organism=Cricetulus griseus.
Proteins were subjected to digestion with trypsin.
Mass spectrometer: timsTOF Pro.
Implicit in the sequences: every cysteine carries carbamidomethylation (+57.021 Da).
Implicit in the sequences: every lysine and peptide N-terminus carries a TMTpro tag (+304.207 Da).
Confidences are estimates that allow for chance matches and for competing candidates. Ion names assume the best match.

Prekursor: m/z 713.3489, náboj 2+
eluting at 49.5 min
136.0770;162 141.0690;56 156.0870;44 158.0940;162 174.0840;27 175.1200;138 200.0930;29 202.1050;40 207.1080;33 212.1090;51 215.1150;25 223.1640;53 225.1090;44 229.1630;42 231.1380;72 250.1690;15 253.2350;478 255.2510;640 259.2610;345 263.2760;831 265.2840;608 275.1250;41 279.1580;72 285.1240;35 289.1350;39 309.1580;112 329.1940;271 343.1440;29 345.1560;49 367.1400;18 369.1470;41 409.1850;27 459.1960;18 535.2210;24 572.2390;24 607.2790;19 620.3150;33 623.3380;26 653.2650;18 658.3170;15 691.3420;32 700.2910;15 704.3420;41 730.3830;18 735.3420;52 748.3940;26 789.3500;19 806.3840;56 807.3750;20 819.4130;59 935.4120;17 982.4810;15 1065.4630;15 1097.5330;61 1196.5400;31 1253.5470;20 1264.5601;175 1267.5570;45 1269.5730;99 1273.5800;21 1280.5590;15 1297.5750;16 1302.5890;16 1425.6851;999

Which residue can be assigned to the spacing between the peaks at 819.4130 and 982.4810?
The difference is 163.0680, which corresponds to tyrosine (Y), residue mass 163.0633.

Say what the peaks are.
{"136.08": "immonium Y", "158.09": "y1-17", "175.12": "y1", "329.19": "y3", "607.28": "y5", "620.32": "b3", "704.34": "p-18^2", "730.38": "b5-18", "735.34": "y7", "748.39": "b5", "789.35": "y8-17", "806.38": "y8", "819.41": "b6", "935.41": "y9", "982.48": "b7", "1425.69": "p"}

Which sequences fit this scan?
#1 GEEAGAYDGPR	0.99

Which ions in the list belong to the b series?
b3, b5, b6 and b7.